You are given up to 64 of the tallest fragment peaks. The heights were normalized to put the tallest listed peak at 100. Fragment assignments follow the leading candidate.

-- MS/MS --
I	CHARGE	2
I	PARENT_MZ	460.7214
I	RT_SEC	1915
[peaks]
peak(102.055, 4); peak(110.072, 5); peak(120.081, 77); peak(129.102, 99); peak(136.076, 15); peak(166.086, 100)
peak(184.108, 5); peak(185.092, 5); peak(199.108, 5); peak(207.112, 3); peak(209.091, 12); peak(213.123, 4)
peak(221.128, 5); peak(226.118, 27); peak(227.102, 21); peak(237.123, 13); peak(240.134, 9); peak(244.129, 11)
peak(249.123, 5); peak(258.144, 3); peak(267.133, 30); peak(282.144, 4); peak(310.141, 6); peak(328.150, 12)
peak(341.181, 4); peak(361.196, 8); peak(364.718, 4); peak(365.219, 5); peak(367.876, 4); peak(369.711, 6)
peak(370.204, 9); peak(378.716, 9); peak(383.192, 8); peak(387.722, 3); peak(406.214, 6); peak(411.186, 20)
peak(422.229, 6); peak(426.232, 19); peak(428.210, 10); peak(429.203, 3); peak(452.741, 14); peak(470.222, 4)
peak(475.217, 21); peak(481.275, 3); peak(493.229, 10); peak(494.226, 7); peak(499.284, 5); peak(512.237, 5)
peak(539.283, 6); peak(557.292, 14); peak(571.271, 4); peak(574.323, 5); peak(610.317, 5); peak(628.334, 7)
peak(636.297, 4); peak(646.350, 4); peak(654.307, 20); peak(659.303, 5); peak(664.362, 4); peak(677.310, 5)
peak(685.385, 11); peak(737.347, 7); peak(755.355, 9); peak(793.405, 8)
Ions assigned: [(102.055, "immonium E"), (120.081, "immonium F"), (166.086, "y1"), (185.092, "int(PS)"), (226.118, "b2-H2O"), (227.102, "b2-NH3"), (244.129, "b2"), (249.123, "y2-H2O"), (267.133, "y2"), (282.144, "int(PSP)"), (310.141, "int(PET-H2O)"), (328.150, "int(PET)"), (341.181, "b3"), (411.186, "b4-NH3"), (428.210, "b4"), (475.217, "y4-H2O"), (493.229, "y4"), (512.237, "int(PSPET)"), (636.297, "b6-H2O"), (654.307, "b6"), (659.303, "y6-H2O"), (677.310, "y6"), (737.347, "b7-H2O"), (755.355, "b7")]
Interpretation: DKPSPETF
Estimated probability: 99%
Other possibilities: n/a
Chemical formula: C41H61N9O15
Intensity explained: 54%
Backbone bonds with an ion: 5 of 7
Order not fixed by the main ion series: D1-K2, P5-E6
Probable second peptide in the scan: KEEGLKAF, 2+, precursor 461.26. Ions: y2 237.123, b2 258.144, y3 365.219, b5 557.292, y6 664.362, b6 685.385, y7 793.405

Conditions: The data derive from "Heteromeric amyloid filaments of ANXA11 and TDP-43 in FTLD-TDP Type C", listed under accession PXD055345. Organism: Homo sapiens. Conditions of this sample: material: prefrontal cortex, sarkosyl-insoluble filament extract; clinical group: FTLD-TDP type C; extract: sarkosyl-insoluble, chymotrypsin digest; fraction: 1. Cleavage enzyme: chymotrypsin. Setup: Q Exactive Plus, HCD.